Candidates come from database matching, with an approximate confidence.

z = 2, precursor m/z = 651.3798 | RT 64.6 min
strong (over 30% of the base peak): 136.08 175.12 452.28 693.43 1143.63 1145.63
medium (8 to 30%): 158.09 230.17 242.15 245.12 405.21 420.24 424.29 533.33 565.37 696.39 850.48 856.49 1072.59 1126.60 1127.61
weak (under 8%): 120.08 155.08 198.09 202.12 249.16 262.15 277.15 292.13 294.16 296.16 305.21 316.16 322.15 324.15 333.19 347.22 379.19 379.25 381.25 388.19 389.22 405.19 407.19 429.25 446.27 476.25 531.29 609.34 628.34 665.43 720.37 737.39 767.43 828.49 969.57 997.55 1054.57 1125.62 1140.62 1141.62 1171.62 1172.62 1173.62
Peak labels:
y1 175.12
y2 262.15
y3 333.19
y4 446.27
y5 609.34
y6 737.39
y7 850.48
b1 452.28
b2 565.37
b3 693.43
b4 856.49
b5 969.57
y1-NH3 158.09
y2-NH3 245.12
y3-NH3 316.16
y4-NH3 429.25
y6-NH3 720.37
a1 424.29
a3 665.43
a4 828.49
internal IQ 242.15
internal YL-CO 249.16
internal YL 277.15
internal QY 292.13
internal IQY 405.21
internal QYLA 476.25
F immonium 120.08
Y immonium 136.08
tag ion 305.21
Peptide matches:
* [+304.2071]-FIQYLASR | 99%
Mods: a TMTpro tag on the N-terminus
Elemental formula: C55[13C]7H97N13[15N]2O15
Monoisotopic mass: 1300.7464 Da
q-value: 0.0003
Observed mass: 1300.745 Da
Residues whose order the peaks leave open: none

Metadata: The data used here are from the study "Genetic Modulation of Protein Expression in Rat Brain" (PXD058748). Sample: Rattus norvegicus. The digestion used trypsin. Recorded with HCD fragmentation (instrument: Orbitrap Fusion).